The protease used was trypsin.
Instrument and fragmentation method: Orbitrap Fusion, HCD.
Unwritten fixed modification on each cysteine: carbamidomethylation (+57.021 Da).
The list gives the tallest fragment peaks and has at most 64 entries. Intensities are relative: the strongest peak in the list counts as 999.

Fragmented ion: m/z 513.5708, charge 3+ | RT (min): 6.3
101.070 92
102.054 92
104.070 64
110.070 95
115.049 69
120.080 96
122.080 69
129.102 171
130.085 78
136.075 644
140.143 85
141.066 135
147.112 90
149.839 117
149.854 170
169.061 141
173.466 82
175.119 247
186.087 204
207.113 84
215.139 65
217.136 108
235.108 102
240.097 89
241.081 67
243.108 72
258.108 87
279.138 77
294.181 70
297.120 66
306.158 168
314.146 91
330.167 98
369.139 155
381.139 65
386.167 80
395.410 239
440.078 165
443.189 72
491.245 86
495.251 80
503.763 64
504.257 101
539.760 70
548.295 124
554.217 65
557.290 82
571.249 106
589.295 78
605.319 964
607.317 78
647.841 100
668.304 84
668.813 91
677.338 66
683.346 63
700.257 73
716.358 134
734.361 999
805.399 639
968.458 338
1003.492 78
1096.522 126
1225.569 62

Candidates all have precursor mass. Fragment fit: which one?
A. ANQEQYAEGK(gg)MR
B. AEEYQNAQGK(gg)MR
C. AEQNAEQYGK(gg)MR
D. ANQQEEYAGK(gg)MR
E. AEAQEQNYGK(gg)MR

A fits best. Matched b and y fragment ions: 13 for A, 4 for B, 6 for C, 9 for D and 4 for E.

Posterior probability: 0.99
Fragment assignments:
mz,ion
101.070,Q immonium
102.054,E immonium
136.075,Y immonium
169.061,b2-NH3+
175.119,y1+
186.087,b2+
207.113,int. YA-CO
235.108,int. YA
240.097,int. QE-H2O
243.108,int. NQ
258.108,int. QE
297.120,b3-NH3+
306.158,y2+
314.146,b3+
386.167,int. QEQ
443.189,b4+
539.760,y8-H2O++
548.295,y3+
554.217,b5-NH3+
571.249,b5+
605.319,y4+
668.304,y10-H2O++
716.358,y5-H2O+
734.361,y5+
805.399,y6+
968.458,y7+
1096.522,y8+
1225.569,y9+